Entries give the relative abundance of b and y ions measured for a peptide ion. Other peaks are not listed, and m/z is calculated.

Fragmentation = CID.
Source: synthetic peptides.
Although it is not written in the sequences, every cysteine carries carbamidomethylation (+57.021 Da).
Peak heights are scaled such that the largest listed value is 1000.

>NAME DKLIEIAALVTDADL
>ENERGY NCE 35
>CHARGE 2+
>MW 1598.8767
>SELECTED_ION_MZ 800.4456
m/z | Abund | ion
---: | ---: | ---:
244.1292 | 15 | b2+
247.1288 | 12 | y2+
318.1660 | 37 | y3+
357.2133 | 81 | b3+
392.2342 | 48 | b7++
433.1929 | 30 | y4+
470.2973 | 147 | b4+
484.2948 | 117 | b9++
534.2406 | 211 | y5+
584.3528 | 78 | b11++
599.3399 | 273 | b5+
633.3090 | 516 | y6+
677.3848 | 1000 | b13++
712.4240 | 258 | b6+
742.9321 | 511 | y14++
746.3931 | 232 | y7+
783.4611 | 692 | b7+
817.4302 | 78 | y8+
854.4982 | 162 | b8+
888.4673 | 136 | y9+
967.5823 | 499 | b9+
1001.5513 | 47 | y10+
1066.6506 | 391 | b10+
1130.5940 | 80 | y11+
1167.6984 | 75 | b11+
1243.6780 | 15 | y12+
1282.7253 | 72 | b12+
1353.7625 | 120 | b13+
1356.7621 | 56 | y13+

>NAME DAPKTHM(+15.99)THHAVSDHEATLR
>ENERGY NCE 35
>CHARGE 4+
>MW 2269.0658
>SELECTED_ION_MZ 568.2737
m/z | Abund | ion
---: | ---: | ---:
175.1190 | 43 | y1+
187.0713 | 49 | b2+
195.1290 | 13 | y3++
242.8013 | 2 | y6+++
257.1370 | 3 | b5++
281.1436 | 1 | y7+++
284.1241 | 11 | b3+
288.2030 | 25 | y2+
295.1689 | 2 | y5++
300.1411 | 10 | b8+++
310.1543 | 11 | y8+++
325.6665 | 15 | b6++
345.8274 | 4 | b9+++
363.6983 | 581 | y6++
389.2507 | 173 | y3+
391.5137 | 23 | b10+++
399.1842 | 51 | b7++
412.5424 | 260 | y11+++
415.1927 | 18 | b11+++
421.2118 | 46 | y7++
448.2155 | 30 | b12+++
449.7080 | 20 | b8++
458.2287 | 91 | y12+++
460.2878 | 937 | y4+
464.7278 | 106 | y8++
477.2262 | 40 | b13+++
491.9113 | 84 | y13+++
513.2667 | 266 | b5+
514.2620 | 230 | y9++
518.2375 | 209 | b9++
540.9231 | 410 | y14+++
549.7805 | 445 | y10++
561.2548 | 135 | b15+++
586.6094 | 246 | y15+++
586.7669 | 246 | b10++
589.3304 | 876 | y5+
604.2690 | 194 | b16+++
618.3100 | 547 | y11++
620.2919 | 850 | y16+++
622.2855 | 207 | b11++
627.9481 | 247 | b17+++
650.3256 | 92 | b6+
661.6306 | 83 | b18+++
662.9903 | 372 | y17+++
671.8197 | 64 | b12++
686.8395 | 90 | y12++
695.3412 | 1000 | y18+++
699.3253 | 17 | b19+++
715.3357 | 197 | b13++
726.3893 | 87 | y6+
737.3633 | 117 | y13++
772.8492 | 916 | b14++
797.3610 | 18 | b7+
810.8810 | 97 | y14++
841.3786 | 101 | b15++
841.4163 | 101 | y7+
879.4105 | 18 | y15++
898.4088 | 28 | b8+
928.4483 | 69 | y8+
929.9343 | 58 | y16++
941.4185 | 3 | b17++
991.9423 | 1 | b18++
993.9818 | 3 | y17++
1027.5167 | 57 | y9+
1035.4677 | 25 | b9+
1098.5538 | 26 | y10+
1235.6127 | 2 | y11+
1342.6321 | 1 | b12+

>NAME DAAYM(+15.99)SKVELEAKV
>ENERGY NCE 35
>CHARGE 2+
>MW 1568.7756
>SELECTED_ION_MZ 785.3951
m/z | Abund | ion
---: | ---: | ---:
246.1812 | 89 | y2+
258.1085 | 83 | b3+
317.2183 | 219 | y3+
392.1707 | 9 | b7++
394.2316 | 8 | y7++
421.1718 | 71 | b4+
446.2609 | 96 | y4+
458.2791 | 20 | y8++
506.2262 | 28 | b9++
559.3450 | 189 | y5+
562.7682 | 27 | b10++
568.2072 | 101 | b5+
575.3128 | 85 | y10++
627.2896 | 121 | b11++
655.2392 | 99 | b6+
656.8445 | 234 | y11++
662.8081 | 91 | b12++
688.3876 | 185 | y6+
692.3630 | 266 | y12++
726.8556 | 310 | b13++
727.8816 | 1000 | y13++
787.4560 | 6 | y7+
882.4026 | 170 | b8+
915.5510 | 72 | y8+
1002.5830 | 199 | y9+
1011.4452 | 230 | b9+
1124.5293 | 171 | b10+
1149.6184 | 122 | y10+
1253.5718 | 449 | b11+
1312.6818 | 51 | y11+
1324.6089 | 579 | b12+
1383.7189 | 5 | y12+
1452.7039 | 4 | b13+
1454.7560 | 6 | y13+

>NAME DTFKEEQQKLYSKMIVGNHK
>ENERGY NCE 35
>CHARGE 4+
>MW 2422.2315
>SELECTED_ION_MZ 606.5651
m/z | Abund | ion
---: | ---: | ---:
185.4397 | 48 | y5+++
217.0819 | 232 | b2+
223.1344 | 26 | y6+++
228.1217 | 43 | y4++
266.8145 | 42 | y7+++
284.1717 | 69 | y2+
309.5128 | 43 | y8+++
311.1476 | 49 | b5++
334.1979 | 92 | y6++
338.5235 | 24 | y9+++
364.1503 | 54 | b3+
398.2146 | 68 | y3+
399.7182 | 268 | y7++
416.5471 | 50 | b10+++
430.5727 | 69 | y11+++
439.6982 | 100 | b7++
455.2361 | 423 | y4+
473.2710 | 38 | y12+++
492.2453 | 252 | b4+
507.2817 | 204 | y9++
542.6105 | 278 | b13+++
554.3045 | 948 | y5+
558.6434 | 294 | y14+++
586.2906 | 625 | b14+++
601.6576 | 10 | y15+++
621.2878 | 134 | b5+
623.9854 | 440 | b15+++
624.3170 | 440 | b10++
645.3553 | 464 | y11++
657.0082 | 188 | b16+++
667.3886 | 500 | y6+
676.0153 | 260 | b17+++
687.3701 | 355 | y17+++
705.8486 | 357 | b11++
709.4028 | 663 | y12++
736.3929 | 476 | y18+++
749.3646 | 178 | b12++
750.3304 | 539 | b6+
759.7159 | 766 | b19+++
773.4321 | 217 | y13++
798.4291 | 210 | y7+
813.4121 | 1000 | b13++
837.4614 | 229 | y14++
878.3890 | 97 | b7+
878.9324 | 331 | b14++
926.5240 | 40 | y8+
935.4744 | 94 | b15++
966.5040 | 60 | y16++
1006.4476 | 80 | b8+
1013.5193 | 38 | b17++
1013.5561 | 38 | y9+
1030.5515 | 28 | y17++
1070.5408 | 47 | b18++
1134.5426 | 53 | b9+
1154.6095 | 1 | y19++
1247.6266 | 17 | b10+
1289.7035 | 1 | y11+
1410.6899 | 9 | b11+
1497.7220 | 7 | b12+

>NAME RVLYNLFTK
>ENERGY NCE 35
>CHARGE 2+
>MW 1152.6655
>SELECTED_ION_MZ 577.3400
m/z | Abund | ion
---: | ---: | ---:
248.1605 | 313 | y2+
256.1768 | 15 | b2+
266.6657 | 4 | b4++
311.6816 | 1 | y5++
323.6872 | 18 | b5++
369.2609 | 85 | b3+
380.2292 | 56 | b6++
393.2133 | 2 | y6++
395.2289 | 214 | y3+
449.7553 | 2 | y7++
453.7634 | 13 | b7++
499.2895 | 3 | y8++
504.2873 | 308 | b8++
508.3130 | 67 | y4+
532.3242 | 112 | b4+
622.3559 | 52 | y5+
646.3671 | 449 | b5+
759.4512 | 832 | b6+
785.4192 | 50 | y6+
898.5033 | 51 | y7+
906.5196 | 1000 | b7+
997.5717 | 71 | y8+
1007.5673 | 433 | b8+

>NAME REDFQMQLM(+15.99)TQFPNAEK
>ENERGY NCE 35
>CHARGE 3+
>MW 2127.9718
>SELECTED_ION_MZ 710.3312
m/z | Abund | ion
---: | ---: | ---:
231.1214 | 7 | y4++
274.6268 | 2 | b4++
276.1554 | 101 | y2+
279.6477 | 4 | y5++
286.1510 | 18 | b2+
338.6561 | 12 | b5++
347.1925 | 59 | y3+
353.1819 | 13 | y6++
401.1779 | 41 | b3+
404.1763 | 59 | b6++
417.2112 | 25 | y7++
461.2354 | 80 | y4+
467.7351 | 72 | y8++
468.2056 | 255 | b7++
524.7477 | 529 | b8++
541.2527 | 147 | y9++
548.2463 | 60 | b4+
558.2882 | 904 | y5+
597.7948 | 114 | y10++
598.2654 | 632 | b9++
648.7892 | 224 | b10++
661.8241 | 65 | y11++
676.3049 | 358 | b5+
705.3566 | 174 | y6+
727.3444 | 60 | y12++
786.3527 | 1000 | b12++
791.3736 | 18 | y13++
807.3454 | 163 | b6+
833.4152 | 198 | y7+
864.9078 | 12 | y14++
922.4213 | 9 | y15++
927.4191 | 404 | b15++
934.4629 | 369 | y8+
935.4040 | 576 | b7+
986.9426 | 4 | y16++
1048.4880 | 218 | b8+
1081.4983 | 204 | y9+
1194.5823 | 83 | y10+
1195.5234 | 141 | b9+
1296.5712 | 22 | b10+
1322.6409 | 15 | y11+
1424.6296 | 14 | b11+
1453.6814 | 1 | y12+
1571.6981 | 10 | b12+

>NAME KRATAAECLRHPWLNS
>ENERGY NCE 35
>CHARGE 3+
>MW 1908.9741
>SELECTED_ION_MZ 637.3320
m/z | Abund | ion
---: | ---: | ---:
178.6239 | 1 | b3++
264.6663 | 10 | b5++
356.2405 | 223 | b3+
364.7061 | 17 | b7++
377.1876 | 23 | y6++
444.7214 | 18 | b8++
457.2881 | 12 | b4+
511.7802 | 193 | y8++
579.3140 | 231 | b10++
591.7955 | 99 | y9++
599.3624 | 200 | b6+
616.3090 | 385 | y5+
691.8353 | 23 | y11++
728.4050 | 133 | b7+
753.3679 | 74 | y6+
789.4095 | 580 | b13++
845.9515 | 1000 | b14++
888.4356 | 18 | b8+
891.4468 | 526 | y15++
902.9730 | 64 | b15++
909.4689 | 40 | y7+
1001.5197 | 23 | b9+
1022.5530 | 38 | y8+
1157.6207 | 22 | b10+
1182.5836 | 18 | y9+
1294.6797 | 27 | b11+
1311.6262 | 205 | y10+
1382.6633 | 1 | y11+
1391.7324 | 1 | b12+
1453.7004 | 1 | y12+
1577.8118 | 2 | b13+